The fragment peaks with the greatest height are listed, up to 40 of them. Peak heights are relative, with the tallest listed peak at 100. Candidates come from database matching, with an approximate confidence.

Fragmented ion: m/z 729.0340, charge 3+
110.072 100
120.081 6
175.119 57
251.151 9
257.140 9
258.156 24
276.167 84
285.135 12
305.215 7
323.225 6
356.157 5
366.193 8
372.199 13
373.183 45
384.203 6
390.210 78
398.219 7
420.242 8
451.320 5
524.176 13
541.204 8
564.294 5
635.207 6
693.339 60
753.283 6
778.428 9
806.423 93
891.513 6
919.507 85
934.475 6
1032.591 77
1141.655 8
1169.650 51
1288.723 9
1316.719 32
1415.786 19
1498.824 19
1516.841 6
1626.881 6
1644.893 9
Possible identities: {"(+304.21)-DGSELILHFVTQC(+47.98)NTR": "90%"}
PTMs: a TMTpro tag on the N-terminus and trioxidation on C13; Molecular formula: C86[13C]7H150N24[15N]2O32S; Calculated mass: 2184.0806 Da; Error: -0.2 ppm; Intensity explained: 96%; Bond coverage: 14 of 15; Species: Homo sapiens; Observed mass: 2184.080 Da; Stretches of unproven order: G2-S3
Annotation:
110.072	imm H
806.423	b5
919.507	b6
276.167	y2
390.210	y3
1032.591	b7
693.339	b4
175.119	y1
1169.650	b8
373.183	y3-NH3
1316.719	b9
258.156	y2-H2O
1498.824	b11-H2O
1415.786	b10
372.199	y3-H2O
524.176	y4-NH3
285.135	int(HF)
251.151	int(LH)
778.428	a5
1644.893	b12
1288.723	a9
257.140	int(HF-CO)
541.204	y4
420.242	b1
1141.655	a8
398.219	int(LHF)
305.215	tag ion
1626.881	b12-H2O
384.203	int(HFV)
753.283	y6-NH3
120.081	imm F
1516.841	b11
891.513	a6
564.294	b3

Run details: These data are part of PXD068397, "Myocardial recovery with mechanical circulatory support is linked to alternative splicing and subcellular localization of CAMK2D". The sample originates from Homo sapiens. Proteins were digested with trypsin. Acquisition instrument: Q Exactive HF-X. The software merged each recognised isotope cluster into one peak at charge 1.